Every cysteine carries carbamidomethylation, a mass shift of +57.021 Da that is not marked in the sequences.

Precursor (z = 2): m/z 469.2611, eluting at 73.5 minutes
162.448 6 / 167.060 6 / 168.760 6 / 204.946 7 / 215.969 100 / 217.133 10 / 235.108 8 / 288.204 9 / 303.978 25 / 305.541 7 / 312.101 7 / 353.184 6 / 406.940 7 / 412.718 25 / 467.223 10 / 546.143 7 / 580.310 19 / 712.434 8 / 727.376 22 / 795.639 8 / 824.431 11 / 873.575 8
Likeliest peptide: IPFLEYR
How sure: 0.98
Next best: none
Mods: none
Error: +0.8 ppm
Bonds covered: 4 of 6
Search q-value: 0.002
Peak identities:
y6^2 412.718
y3 467.223
y4 580.310
y5 727.376
y6 824.431

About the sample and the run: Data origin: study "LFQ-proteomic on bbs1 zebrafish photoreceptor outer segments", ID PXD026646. Sample origin: Danio rerio. Sample details: material: photoreceptor outer segments (retina); genotype: bbs1 knockout; time: adult, 5 months; extract: sucrose gradient enriched outer segments. Digested with trypsin. The spectra come from Q Exactive HF, and fragmentation was by HCD.